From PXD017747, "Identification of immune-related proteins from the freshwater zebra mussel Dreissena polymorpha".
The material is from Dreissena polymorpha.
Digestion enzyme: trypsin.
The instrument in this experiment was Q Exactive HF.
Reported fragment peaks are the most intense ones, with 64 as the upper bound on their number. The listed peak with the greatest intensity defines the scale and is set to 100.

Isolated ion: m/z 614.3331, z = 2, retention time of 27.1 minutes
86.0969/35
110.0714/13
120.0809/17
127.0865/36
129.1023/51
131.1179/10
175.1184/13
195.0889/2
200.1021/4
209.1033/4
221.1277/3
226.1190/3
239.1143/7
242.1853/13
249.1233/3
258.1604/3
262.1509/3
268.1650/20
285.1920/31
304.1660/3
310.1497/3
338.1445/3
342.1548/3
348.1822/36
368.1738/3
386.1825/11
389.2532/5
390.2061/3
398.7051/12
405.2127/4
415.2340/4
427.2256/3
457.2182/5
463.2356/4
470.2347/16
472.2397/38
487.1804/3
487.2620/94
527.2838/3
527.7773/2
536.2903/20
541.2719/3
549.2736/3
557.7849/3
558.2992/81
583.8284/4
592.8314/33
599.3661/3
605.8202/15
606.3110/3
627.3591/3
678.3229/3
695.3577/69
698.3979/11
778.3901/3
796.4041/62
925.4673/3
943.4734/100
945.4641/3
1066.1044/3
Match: LK(+43.01)FTHAPQSR (prob. 85%); else (+43.01)-LKFTHAPQSR (prob. 5%)
The peaks do not settle the modification site.
Modified residues: carbamylation on K2; Elemental formula: C54H86N18O15; Precursor mass error: -0.3 ppm; Bond coverage: 9 of 9; Order taken from the database: none
Peak labels (top candidate):
86.0969/35 imm. L/I
110.0714/13 imm. H
120.0809/17 imm. F
127.0865/36 n/a
129.1023/51 n/a
131.1179/10 n/a
175.1184/13 y1
195.0889/2 n/a
200.1021/4 n/a
209.1033/4 int. HA
221.1277/3 int. FT-CO
226.1190/3 int. PQ
239.1143/7 int. TH
242.1853/13 n/a
249.1233/3 int. FT
258.1604/3 n/a
262.1509/3 y2
268.1650/20 b2-NH3
285.1920/31 b2
304.1660/3 n/a
310.1497/3 int. THA
338.1445/3 n/a
342.1548/3 n/a
348.1822/36 y6²⁺
368.1738/3 int. FTH-H2O
386.1825/11 int. FTH
389.2532/5 n/a
390.2061/3 y3
398.7051/12 y7²⁺
405.2127/4 n/a
415.2340/4 b3-NH3
427.2256/3 n/a
457.2182/5 int. FTHA
463.2356/4 y8-H2O²⁺
470.2347/16 y4-NH3
472.2397/38 y8²⁺
487.1804/3 n/a
487.2620/94 y4
527.2838/3 n/a
527.7773/2 n/a
536.2903/20 n/a
541.2719/3 y5-NH3
549.2736/3 y9-NH3²⁺
557.7849/3 y9²⁺
558.2992/81 y5
583.8284/4 n/a
592.8314/33 n/a
599.3661/3 n/a
605.8202/15 p-NH3²⁺
606.3110/3 n/a
627.3591/3 n/a
678.3229/3 n/a
695.3577/69 y6
698.3979/11 n/a
778.3901/3 y7-H2O
796.4041/62 y7
925.4673/3 y8-H2O
943.4734/100 y8
945.4641/3 n/a
1066.1044/3 n/a